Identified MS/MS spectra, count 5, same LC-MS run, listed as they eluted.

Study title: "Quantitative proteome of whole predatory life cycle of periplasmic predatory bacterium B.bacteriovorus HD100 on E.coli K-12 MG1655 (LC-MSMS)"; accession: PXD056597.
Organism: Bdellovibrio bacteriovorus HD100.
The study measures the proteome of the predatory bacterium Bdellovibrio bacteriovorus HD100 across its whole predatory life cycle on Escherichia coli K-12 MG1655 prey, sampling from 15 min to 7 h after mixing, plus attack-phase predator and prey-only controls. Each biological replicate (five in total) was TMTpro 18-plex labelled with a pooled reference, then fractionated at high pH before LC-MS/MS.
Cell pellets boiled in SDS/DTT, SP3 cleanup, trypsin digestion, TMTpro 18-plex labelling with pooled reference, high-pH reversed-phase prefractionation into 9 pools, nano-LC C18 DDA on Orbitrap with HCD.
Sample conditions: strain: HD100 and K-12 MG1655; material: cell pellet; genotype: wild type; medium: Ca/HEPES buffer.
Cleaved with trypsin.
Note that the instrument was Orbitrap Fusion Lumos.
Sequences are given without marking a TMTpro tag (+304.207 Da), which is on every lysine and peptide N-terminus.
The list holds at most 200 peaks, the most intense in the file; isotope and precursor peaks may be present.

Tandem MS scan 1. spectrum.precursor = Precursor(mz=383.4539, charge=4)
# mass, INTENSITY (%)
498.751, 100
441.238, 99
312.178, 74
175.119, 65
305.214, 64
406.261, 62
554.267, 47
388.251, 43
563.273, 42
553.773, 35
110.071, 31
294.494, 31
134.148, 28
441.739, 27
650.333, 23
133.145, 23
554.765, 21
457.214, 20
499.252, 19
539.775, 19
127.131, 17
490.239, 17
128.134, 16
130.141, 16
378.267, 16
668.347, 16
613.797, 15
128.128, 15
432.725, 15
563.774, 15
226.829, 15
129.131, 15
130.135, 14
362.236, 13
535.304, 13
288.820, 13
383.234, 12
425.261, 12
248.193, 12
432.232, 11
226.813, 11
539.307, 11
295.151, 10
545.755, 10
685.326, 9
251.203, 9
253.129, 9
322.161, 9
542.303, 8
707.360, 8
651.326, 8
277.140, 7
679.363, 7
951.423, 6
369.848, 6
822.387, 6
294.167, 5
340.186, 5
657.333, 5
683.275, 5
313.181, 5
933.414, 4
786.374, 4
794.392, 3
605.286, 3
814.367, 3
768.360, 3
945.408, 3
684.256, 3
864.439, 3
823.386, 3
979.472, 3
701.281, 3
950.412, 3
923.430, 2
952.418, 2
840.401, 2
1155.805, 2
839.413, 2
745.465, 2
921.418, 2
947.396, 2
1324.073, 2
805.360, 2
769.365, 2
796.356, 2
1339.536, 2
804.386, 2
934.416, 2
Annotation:
mz,ion
175.119,y1 +R
312.178,y2 +H
425.261,y3 +L
539.307,y4 +N
668.347,y5 +E
441.238,y7^2 +GR
294.494,y7^3
498.751,y8^2 +D
563.273,y9^2 +E
406.261,b1 +T
535.304,b2 +E
650.333,b3 +D
432.232,b5^2 +GR
553.773,b7^2 +EN
294.167,y2-H2O
295.151,y2-NH3
651.326,y5-NH3
864.439,y7-NH3
432.725,y7-NH3^2
979.472,y8-NH3
490.239,y8-NH3^2
554.267,y9-H2O^2
378.267,a1
457.214,int GREN
110.071,immonium H
305.214,tag ion
127.131,tag reporter
128.128,tag reporter
128.134,tag reporter
129.131,tag reporter
130.135,tag reporter
130.141,tag reporter
133.145,tag reporter
134.148,tag reporter
313.181,y2 isotope
441.739,y7^2 isotope
499.252,y8^2 isotope
554.765,y9-H2O^2 isotope
563.774,y9^2 isotope
Peptide: TEDGRENLHR (secure, 99%)
Modified residues: only the fixed ones
Calculated mass: 1529.7871 Da

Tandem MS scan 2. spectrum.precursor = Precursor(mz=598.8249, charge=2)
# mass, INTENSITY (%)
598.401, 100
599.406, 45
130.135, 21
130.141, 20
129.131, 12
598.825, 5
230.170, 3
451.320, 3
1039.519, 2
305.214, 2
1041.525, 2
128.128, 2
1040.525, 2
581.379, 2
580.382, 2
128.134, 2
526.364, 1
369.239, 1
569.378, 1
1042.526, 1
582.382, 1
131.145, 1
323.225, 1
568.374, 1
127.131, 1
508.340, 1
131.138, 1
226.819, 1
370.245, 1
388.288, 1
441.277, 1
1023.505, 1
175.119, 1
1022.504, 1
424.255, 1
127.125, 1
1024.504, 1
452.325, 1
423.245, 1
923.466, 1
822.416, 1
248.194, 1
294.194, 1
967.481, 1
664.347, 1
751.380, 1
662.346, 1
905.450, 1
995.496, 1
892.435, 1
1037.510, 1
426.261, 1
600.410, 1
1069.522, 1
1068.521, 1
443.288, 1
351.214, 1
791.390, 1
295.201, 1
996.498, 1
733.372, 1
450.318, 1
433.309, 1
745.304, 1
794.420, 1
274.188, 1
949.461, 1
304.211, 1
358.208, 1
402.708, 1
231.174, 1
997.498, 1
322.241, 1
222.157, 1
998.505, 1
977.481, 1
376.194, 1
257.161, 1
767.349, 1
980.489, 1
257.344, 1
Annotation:
mz,ion
175.119,y1 +R
274.188,y2 +V
662.346,y6
791.390,y7 +E
664.347,b3 +TEE
751.380,b4 +S
822.416,b5 +A
923.466,b6 +T
257.161,y2-NH3
358.208,y3-NH3
733.372,b4-H2O
905.450,b6-H2O
794.420,a5
598.825,p^2
305.214,tag ion
127.125,tag reporter
127.131,tag reporter
128.128,tag reporter
128.134,tag reporter
129.131,tag reporter
130.135,tag reporter
130.141,tag reporter
131.138,tag reporter
131.145,tag reporter
Peptide: TEESATVR (probable, 90%)
Modified residues: only the fixed ones
Calculated mass: 1195.6369 Da

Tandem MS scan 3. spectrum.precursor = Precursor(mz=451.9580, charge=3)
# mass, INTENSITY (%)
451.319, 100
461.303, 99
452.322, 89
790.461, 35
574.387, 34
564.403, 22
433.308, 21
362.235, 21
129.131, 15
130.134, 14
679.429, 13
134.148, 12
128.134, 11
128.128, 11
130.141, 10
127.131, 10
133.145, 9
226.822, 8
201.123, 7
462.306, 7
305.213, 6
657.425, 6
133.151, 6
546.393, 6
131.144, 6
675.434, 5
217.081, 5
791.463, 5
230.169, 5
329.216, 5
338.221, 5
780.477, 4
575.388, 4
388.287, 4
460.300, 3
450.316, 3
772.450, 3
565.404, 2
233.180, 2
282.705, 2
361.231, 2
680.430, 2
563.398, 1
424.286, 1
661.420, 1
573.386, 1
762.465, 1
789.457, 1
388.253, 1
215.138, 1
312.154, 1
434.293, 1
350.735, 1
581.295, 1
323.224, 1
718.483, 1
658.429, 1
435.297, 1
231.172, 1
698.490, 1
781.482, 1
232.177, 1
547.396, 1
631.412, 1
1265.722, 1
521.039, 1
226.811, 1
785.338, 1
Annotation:
mz,ion
564.403,y2 +IK
282.705,y2^2
679.429,y3 +D
780.477,y4 +T
362.235,b1 +G
461.303,b2 +V
574.387,b3 +I
675.434,b4 +T
790.461,b5 +D
434.293,y1-NH3
661.420,y3-H2O
762.465,y4-H2O
657.425,b4-H2O
772.450,b5-H2O
433.308,a2
546.393,a3
215.138,int IT
217.081,int TD
305.213,tag ion
127.131,tag reporter
128.128,tag reporter
128.134,tag reporter
129.131,tag reporter
130.134,tag reporter
130.141,tag reporter
131.144,tag reporter
133.145,tag reporter
133.151,tag reporter
134.148,tag reporter
462.306,b2 isotope
547.396,a3 isotope
565.404,y2 isotope
575.388,b3 isotope
658.429,b4-H2O isotope
680.430,y3 isotope
781.482,y4 isotope
791.463,b5 isotope
Peptide: GVITDIK (secure, 98%)
Modified residues: only the fixed ones
Calculated mass: 1352.8524 Da

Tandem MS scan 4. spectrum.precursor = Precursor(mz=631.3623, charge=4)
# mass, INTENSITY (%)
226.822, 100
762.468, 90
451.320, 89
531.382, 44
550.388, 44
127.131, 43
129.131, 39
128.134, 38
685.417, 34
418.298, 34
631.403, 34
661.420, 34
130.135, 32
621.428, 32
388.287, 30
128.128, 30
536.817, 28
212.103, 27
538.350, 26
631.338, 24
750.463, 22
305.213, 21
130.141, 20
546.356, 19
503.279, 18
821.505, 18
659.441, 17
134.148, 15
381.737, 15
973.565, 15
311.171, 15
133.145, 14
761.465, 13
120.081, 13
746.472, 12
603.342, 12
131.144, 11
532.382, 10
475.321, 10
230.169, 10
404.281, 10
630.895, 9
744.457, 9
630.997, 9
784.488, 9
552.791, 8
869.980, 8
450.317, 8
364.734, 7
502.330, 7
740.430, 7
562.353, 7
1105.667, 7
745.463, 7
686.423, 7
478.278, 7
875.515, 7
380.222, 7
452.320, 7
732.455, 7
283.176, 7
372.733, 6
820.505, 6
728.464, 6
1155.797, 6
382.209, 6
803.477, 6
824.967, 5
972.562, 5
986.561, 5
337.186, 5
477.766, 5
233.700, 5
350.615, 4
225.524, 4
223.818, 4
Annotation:
mz,ion
451.320,y1 +K
538.350,y2 +S
685.417,y3 +F
784.488,y4 +V
418.298,b1 +L
531.382,b2 +I
659.441,b3 +Q
746.472,b4 +S
875.515,b5 +E
869.980,b10^2
728.464,b4-H2O
120.081,immonium F
305.213,tag ion
127.131,tag reporter
128.128,tag reporter
128.134,tag reporter
129.131,tag reporter
130.135,tag reporter
130.141,tag reporter
131.144,tag reporter
133.145,tag reporter
134.148,tag reporter
452.320,y1 isotope
532.382,b2 isotope
686.423,y3 isotope
Peptide: LIQSENDDSKVFSK (secure, 99%)
Modified residues: only the fixed ones
Calculated mass: 2521.4210 Da
Further peaks fit a co-eluting peptide: VGTVTPNVAEAVK, 3+, precursor 631.71. Ions: y2 550.388, b3 562.353, y3 621.428, b4 661.420, y4 750.463, b5 762.468, y5 821.505, b7 973.565

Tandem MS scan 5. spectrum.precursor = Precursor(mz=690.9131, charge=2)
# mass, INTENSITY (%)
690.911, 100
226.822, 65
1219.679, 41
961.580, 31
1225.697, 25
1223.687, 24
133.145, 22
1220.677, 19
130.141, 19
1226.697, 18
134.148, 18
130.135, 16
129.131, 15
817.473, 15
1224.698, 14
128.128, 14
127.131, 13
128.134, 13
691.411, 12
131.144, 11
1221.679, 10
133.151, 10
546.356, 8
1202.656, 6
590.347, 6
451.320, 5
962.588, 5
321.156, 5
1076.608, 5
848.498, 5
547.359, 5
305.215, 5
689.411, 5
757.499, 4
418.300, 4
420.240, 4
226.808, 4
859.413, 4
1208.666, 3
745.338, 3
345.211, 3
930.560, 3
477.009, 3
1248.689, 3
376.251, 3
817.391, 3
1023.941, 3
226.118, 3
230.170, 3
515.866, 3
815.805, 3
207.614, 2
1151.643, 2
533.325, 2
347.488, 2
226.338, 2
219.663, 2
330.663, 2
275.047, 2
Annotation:
mz,ion
848.498,y7
961.580,y8 +L
420.240,b1 +D
533.325,b2 +L
590.347,b3 +G
817.473,b5 +VQ
930.560,b6 +L
321.156,y2-NH3
690.911,p^2
305.215,tag ion
127.131,tag reporter
128.128,tag reporter
128.134,tag reporter
129.131,tag reporter
130.135,tag reporter
130.141,tag reporter
131.144,tag reporter
133.145,tag reporter
133.151,tag reporter
134.148,tag reporter
691.411,p^2 isotope
962.588,y8 isotope
Peptide: DLGVQLIYR (secure, 98%)
Modified residues: only the fixed ones
Calculated mass: 1379.8097 Da